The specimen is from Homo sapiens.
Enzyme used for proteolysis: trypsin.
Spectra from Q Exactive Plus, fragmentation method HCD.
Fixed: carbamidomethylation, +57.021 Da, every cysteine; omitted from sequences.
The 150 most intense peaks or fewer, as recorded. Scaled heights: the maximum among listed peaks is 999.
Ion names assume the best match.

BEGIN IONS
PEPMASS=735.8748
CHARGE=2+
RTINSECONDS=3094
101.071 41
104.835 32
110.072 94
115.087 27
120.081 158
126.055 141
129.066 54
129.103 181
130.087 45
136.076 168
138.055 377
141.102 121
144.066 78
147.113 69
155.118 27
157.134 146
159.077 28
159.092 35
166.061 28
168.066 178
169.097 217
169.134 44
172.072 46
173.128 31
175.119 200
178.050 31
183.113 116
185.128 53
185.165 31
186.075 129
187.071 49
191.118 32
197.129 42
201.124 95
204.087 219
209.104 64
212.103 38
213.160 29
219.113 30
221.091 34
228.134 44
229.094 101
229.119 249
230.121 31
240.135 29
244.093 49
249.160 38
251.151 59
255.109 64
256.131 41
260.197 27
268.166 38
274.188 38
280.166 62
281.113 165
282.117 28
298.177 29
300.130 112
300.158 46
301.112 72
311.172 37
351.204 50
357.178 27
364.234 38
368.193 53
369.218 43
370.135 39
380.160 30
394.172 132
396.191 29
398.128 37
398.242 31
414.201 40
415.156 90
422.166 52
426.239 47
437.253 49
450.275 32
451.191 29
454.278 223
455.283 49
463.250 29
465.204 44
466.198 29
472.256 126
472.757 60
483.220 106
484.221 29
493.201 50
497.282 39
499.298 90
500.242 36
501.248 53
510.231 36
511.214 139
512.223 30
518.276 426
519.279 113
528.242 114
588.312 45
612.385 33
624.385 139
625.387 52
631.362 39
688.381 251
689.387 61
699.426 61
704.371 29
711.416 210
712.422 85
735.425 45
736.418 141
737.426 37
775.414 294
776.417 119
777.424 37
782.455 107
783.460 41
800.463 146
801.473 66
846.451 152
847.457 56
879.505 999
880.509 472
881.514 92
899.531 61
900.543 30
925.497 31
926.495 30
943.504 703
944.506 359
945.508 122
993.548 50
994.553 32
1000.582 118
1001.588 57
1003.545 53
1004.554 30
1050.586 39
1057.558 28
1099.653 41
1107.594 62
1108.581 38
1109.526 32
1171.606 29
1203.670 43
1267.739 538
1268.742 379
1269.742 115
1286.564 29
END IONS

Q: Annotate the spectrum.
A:
175.119 y1 +R
274.188 y2 +V
518.276 y4 +PM[+15.9949]
631.362 y5 +L
688.381 y6 +G
775.414 y7 +S
846.451 y8 +A
943.504 y9 +P
472.256 y9++
229.119 b2 +LD
300.158 b3 +A
357.178 b4 +G
414.201 b5 +G
528.242 b6 +N
454.278 y4-CH4SO
501.248 y4-NH3
624.385 y6-CH4SO
711.416 y7-CH4SO
782.455 y8-CH4SO
879.505 y9-CH4SO
925.497 y9-H2O
463.250 y9-H2O++
993.548 y10-CH4SO
1107.594 y12-CH4SO
396.191 b5-H2O
510.231 b6-H2O
511.214 b6-NH3
201.124 a2
229.094 internal GGN
244.093 internal DAG
256.131 internal PAS
268.166 internal GLP
300.130 internal AGGN
230.121 b2 iso1
455.283 y4-CH4SO iso1
472.757 y9++ iso1
519.279 y4 iso1
625.387 y6-CH4SO iso1
689.387 y6 iso1
712.422 y7-CH4SO iso1
776.417 y7 iso1
777.424 y7 iso2
783.460 y8-CH4SO iso1
847.457 y8 iso1
880.509 y9-CH4SO iso1
881.514 y9-CH4SO iso2
926.495 y9-H2O iso1
944.506 y9 iso1
945.508 y9 iso2
994.553 y10-CH4SO iso1

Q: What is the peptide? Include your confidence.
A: LDAGGNPASGLPM[+15.9949]VR (prob. 99%)